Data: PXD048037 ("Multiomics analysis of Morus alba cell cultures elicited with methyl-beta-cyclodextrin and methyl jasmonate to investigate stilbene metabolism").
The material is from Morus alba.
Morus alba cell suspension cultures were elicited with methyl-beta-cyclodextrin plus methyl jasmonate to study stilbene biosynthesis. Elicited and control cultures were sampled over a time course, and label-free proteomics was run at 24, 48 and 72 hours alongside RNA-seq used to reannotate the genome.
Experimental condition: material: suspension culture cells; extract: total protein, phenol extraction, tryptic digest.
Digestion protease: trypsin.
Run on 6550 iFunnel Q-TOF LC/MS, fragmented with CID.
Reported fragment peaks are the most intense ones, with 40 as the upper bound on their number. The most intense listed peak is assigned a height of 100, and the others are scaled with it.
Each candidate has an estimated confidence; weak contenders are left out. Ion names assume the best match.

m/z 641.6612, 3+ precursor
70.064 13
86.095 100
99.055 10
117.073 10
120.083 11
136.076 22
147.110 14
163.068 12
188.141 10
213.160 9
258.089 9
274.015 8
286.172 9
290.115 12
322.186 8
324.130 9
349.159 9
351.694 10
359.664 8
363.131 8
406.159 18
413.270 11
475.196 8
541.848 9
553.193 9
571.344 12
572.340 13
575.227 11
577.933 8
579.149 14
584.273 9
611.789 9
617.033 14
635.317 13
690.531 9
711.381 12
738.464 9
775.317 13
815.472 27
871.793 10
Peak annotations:
* 571.34 = y_5
* 286.17 = y_5++
* 351.69 = y_6++
* 815.47 = y_7
* 70.06 = Imm-P
* 86.10 = Imm-L/I
* 136.08 = Imm-Y
Interpretation: VGYSAQGSGSTLIMPVLDK, probability 0.60; alternatively something unlisted, probability 0.40
Measured neutral mass: 1921.962 Da